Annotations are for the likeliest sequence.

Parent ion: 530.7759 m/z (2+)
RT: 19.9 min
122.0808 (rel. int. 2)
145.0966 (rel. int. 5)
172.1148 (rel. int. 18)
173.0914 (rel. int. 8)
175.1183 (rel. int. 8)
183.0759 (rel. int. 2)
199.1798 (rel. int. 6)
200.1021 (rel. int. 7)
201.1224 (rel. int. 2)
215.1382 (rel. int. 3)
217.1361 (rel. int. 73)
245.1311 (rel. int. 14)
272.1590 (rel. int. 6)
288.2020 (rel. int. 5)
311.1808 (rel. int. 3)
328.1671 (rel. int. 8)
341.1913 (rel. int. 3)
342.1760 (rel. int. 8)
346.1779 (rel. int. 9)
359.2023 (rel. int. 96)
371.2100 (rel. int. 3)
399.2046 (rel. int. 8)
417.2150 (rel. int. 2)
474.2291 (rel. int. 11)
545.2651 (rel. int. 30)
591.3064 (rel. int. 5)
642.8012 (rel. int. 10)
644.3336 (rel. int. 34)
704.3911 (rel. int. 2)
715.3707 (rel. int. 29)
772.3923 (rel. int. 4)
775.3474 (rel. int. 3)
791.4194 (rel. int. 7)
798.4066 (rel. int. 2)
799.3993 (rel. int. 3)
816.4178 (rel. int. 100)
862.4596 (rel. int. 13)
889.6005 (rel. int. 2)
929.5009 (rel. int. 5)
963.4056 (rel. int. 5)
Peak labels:
- int(TA-CO), 145.0966
- int(TA), 173.0914
- y(1), 175.1183
- int(IT), 215.1382
- a(2), 217.1361
- b(2), 245.1311
- int(TAV), 272.1590
- b(3)-H2O, 328.1671
- y(3)-H2O, 341.1913
- y(3)-NH3, 342.1760
- b(3), 346.1779
- y(3), 359.2023
- b(4)-H2O, 399.2046
- b(4), 417.2150
- y(4), 474.2291
- y(5), 545.2651
- y(6), 644.3336
- y(7), 715.3707
- y(8)-H2O, 798.4066
- b(8), 799.3993
- y(8), 816.4178
- y(9), 929.5009
Top candidate: MITAVADPSR
P(correct): 0.99
Modified residues: none | Formula: C44H77N13O15S | Theoretical neutral mass: 1059.5383 Da | Mass error: -1.0 ppm | Share of listed intensity explained: 83% | Observed mass: 1059.537 Da | Order not fixed by the main ion series: none
Further peaks fit a co-eluting peptide: AQASISTDLR [z=2] - b(2) 200.1021, y(2) 288.2020, y(5) 591.3064, y(6) 704.3911, y(7) 791.4194, y(8) 862.4596

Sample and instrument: The specimen is from Spironucleus salmonicida. The sample: extract: native anti-HA co-immunoprecipitation eluate. Proteins were digested with trypsin. Spectrometer: Orbitrap Fusion Lumos.